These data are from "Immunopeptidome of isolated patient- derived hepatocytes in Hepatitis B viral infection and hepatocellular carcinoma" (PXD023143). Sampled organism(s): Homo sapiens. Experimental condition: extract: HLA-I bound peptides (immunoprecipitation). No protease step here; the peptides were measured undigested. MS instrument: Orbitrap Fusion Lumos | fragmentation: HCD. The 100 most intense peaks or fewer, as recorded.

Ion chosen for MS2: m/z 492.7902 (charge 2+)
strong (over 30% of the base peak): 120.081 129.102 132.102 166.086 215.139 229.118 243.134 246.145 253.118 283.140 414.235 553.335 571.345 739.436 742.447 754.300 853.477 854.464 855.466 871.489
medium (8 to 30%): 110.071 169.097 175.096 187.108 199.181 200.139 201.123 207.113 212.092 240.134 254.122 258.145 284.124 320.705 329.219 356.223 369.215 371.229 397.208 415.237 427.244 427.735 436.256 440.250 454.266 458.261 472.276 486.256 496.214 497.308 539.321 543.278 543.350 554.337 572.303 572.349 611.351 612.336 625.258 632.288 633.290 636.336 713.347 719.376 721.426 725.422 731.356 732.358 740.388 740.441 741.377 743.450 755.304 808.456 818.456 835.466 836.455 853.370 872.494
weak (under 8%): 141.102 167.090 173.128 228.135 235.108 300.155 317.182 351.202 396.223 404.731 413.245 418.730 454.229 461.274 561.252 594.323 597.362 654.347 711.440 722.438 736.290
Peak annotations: 132.102 y1 +I, 246.145 y2 +N, 317.182 y3 +A, 414.235 y4 +P, 742.447 y7 +KTV, 871.489 y8 +E, 243.134 b2 +IE, 371.229 b3 +K, 472.276 b4 +T, 571.345 b5 +V, 739.436 b7 +PA, 853.477 b8 +N, 427.244 b8(2+), 228.135 y2-18, 229.118 y2-17, 300.155 y3-17, 396.223 y4-18, 397.208 y4-17, 725.422 y7-17, 854.464 y8-17, 427.735 y8-17(2+), 454.266 b4-18, 553.335 b5-18, 721.426 b7-18, 835.466 b8-18, 836.455 b8-17, 418.730 b8-17(2+), 215.139 a2, 543.350 a5, 711.440 a7, 141.102 internal PA-28, 169.097 internal PA, 173.128 internal TV-28, 201.123 internal TV, 240.134 internal EK-18, 258.145 internal EK, 283.140 internal PAN, 329.219 internal KTV, 369.215 internal TVPA, 458.261 internal EKTV, 415.237 y4+i, 554.337 b5-18+i, 572.349 b5+i, 740.441 b7+i, 743.450 y7+i, 855.466 y8-17+i, 872.494 y8+i
Ranking: {"IEKTVPANI": "very high"}
Mods: none
Chemical formula: C44H77N11O14
Error: +0.7 ppm
Share of listed intensity explained: 60%
Bonds covered: 8 of 8
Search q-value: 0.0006
Protein match: Glycine dehydrogenase (decarboxylating), mitochondrial (GLDC, P23378)
Precursor neutral mass: 983.566 Da
Order not fixed by the main ion series: none